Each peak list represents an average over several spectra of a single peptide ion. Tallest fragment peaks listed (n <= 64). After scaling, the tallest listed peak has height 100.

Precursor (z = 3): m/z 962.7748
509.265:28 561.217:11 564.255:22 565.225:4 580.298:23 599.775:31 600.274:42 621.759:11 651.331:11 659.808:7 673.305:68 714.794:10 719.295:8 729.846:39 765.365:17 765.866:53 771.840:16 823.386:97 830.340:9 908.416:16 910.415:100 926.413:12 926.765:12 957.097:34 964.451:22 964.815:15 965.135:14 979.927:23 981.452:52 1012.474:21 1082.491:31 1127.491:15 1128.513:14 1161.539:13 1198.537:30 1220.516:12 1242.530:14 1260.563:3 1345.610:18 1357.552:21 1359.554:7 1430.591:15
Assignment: [+42.0106]-AALAGEDKDVDAFLADC[+57.0215]TASGDAAYGAAK, probability 70% / AALAGEDK[+42.0106]DVDAFLADC[+57.0215]TASGDAAYGAAK, probability 30%
The site of the modification is ambiguous.
Identified fragments (first sequence):
y(5)	509.265
b(11)++	564.255
y(6)	580.298
b(12)++	599.775
b(12)++ 13C	600.274
y(13)++	621.759
y(7)	651.331
b(13)++	673.305
y(15)++	714.794
b(14)++	729.846
b(15)++	765.365
y(9)	823.386
y(10)	910.415
prec-NH3+++	957.097
b(19)-H2O++	979.927
y(11)	981.452
b(10)	1012.474
y(12)	1082.491
b(11)	1127.491
b(11) 13C	1128.513
b(12)	1198.537
y(13)	1242.530
b(13)	1345.610
y(14)	1357.552

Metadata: The biological source of the sample is Zea mays. The technique used to fragment the peptides was CID.